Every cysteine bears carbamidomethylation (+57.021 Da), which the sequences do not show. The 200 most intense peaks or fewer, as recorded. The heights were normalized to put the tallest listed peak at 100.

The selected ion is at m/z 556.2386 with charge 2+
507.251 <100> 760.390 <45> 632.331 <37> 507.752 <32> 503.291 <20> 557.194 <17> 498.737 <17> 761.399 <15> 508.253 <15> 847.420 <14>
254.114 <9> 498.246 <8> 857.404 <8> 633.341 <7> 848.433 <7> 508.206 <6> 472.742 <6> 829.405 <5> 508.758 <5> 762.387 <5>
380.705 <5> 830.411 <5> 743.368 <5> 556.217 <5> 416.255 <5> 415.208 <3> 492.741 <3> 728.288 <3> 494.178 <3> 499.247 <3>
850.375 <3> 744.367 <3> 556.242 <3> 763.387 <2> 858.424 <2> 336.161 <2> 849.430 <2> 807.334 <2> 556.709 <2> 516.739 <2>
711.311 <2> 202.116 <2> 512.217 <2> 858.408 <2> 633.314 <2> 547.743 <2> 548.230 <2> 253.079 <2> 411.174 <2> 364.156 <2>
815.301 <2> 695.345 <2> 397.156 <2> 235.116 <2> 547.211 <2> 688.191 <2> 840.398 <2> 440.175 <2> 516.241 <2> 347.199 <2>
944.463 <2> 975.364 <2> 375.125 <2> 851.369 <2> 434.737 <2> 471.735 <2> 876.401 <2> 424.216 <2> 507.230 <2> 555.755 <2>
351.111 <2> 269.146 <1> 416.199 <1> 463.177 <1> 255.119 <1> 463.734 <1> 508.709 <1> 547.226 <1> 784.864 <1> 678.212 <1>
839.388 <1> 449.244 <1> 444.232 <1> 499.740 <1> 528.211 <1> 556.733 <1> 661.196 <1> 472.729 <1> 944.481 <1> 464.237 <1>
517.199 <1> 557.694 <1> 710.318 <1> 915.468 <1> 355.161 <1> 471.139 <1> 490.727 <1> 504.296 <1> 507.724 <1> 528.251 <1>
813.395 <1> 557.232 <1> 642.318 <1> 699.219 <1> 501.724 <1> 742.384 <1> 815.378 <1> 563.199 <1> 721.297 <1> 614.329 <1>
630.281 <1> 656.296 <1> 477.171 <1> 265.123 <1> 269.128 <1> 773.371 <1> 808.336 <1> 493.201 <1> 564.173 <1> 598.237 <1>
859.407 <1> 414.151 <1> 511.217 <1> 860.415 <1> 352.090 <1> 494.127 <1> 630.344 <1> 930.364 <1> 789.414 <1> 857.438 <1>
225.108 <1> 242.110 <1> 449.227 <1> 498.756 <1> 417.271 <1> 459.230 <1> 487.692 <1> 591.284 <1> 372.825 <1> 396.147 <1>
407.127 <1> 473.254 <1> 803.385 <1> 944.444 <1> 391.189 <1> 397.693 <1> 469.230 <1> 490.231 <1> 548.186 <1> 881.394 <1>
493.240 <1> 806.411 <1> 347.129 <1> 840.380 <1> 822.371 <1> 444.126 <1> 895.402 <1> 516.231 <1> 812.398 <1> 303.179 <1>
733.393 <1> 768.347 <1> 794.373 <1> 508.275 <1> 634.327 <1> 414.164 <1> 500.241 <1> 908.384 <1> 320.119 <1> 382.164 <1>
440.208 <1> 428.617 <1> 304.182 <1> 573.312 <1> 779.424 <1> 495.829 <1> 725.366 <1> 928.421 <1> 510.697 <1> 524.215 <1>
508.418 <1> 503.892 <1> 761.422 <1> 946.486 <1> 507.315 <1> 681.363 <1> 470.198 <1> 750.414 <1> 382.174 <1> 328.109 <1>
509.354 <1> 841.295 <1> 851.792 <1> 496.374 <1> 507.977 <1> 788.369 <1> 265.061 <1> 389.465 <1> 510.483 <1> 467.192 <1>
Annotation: 303.179 is y3 +GAR | 416.255 is y4 +I | 503.291 is y5 +S | 632.331 is y6 +E | 760.390 is y7 +Q | 380.705 is y7^2 | 847.420 is y8 +S | 424.216 is y8^2 | 944.481 is y9 +P | 472.742 is y9^2 | 265.061 is b2 +S(ph)P | 352.090 is b3 +S | 614.329 is y6-18 | 742.384 is y7-18 | 743.368 is y7-17 | 829.405 is y8-18 | 415.208 is y8-18^2 | 463.734 is y9-18^2 | 254.114 is b3-98 | 382.174 is b4-98 | 511.217 is b5-98 | 598.237 is b6-98 | 678.212 is b6-18 | 768.347 is b8-98 | 839.388 is b9-98 | 507.251 is prec-98^2 | 547.226 is prec-18^2 | 556.242 is prec^2 | 255.119 is b3-98+i | 464.237 is y9-18^2+i | 504.296 is y5+i | 507.752 is prec-98^2+i | 508.253 is prec-98^2+2i | 744.367 is y7-17+i | 761.399 is y7+i | 830.411 is y8-18+i
Candidate: S(ph)PSQESIGAR, 99%
Modified residues: phosphorylation on S1 | Precursor error: -7.2 ppm | Bonds covered: 7 of 9 | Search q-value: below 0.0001 | Observed mass: 1110.463 Da | Order taken from the database: G8-R10

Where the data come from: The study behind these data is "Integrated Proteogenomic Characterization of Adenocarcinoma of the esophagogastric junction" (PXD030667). Species of origin: Homo sapiens. The proteins were cleaved with trypsin. What were the spectra measured on? autoflex.